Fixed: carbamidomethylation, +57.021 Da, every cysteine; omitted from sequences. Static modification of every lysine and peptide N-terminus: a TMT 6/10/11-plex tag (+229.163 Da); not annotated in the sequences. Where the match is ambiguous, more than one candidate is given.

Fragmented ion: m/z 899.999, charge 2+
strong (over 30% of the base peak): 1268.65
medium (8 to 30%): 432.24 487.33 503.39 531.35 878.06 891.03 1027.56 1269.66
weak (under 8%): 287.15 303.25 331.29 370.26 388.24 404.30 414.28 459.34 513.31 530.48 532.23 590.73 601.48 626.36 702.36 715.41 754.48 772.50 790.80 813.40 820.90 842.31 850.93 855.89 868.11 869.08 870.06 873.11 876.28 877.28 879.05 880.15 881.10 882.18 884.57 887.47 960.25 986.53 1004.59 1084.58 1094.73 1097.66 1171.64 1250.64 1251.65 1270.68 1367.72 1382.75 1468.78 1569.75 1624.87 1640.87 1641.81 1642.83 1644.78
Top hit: TTVPSGPPMTAILER, 99%
PTMs: only the fixed ones | Calculated mass: 1797.9862 Da | Matched intensity: 62% | Bonds covered: 8 of 14 | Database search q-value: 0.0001 | Protein: Myotubularin-related protein 5 (SBF1, O95248) | Residues: 538-552 | Protein's organism: Homo sapiens
Assigned peaks: 1027.56 -> y9, 1084.58 -> y10, 1171.64 -> y11, 1268.65 -> y12, 1367.72 -> y13, 1468.78 -> y14, 331.29 -> b1, 432.24 -> b2, 531.35 -> b3, 715.41 -> b5, 772.50 -> b6, 1382.75 -> b12, 1624.87 -> b14, 1250.64 -> y12-H2O, 414.28 -> b2-H2O, 303.25 -> a1, 404.30 -> a2, 503.39 -> a3, 891.03 -> parent-H2O(2+), 532.23 -> b3 isotope

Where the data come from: Taxonomy: Homo sapiens. Sample details: fraction: 5. Digestion: trypsin. Fragmentation was carried out by CID, with Orbitrap Fusion Lumos as the instrument. Expect fragment mass errors of up to 0.5 m/z.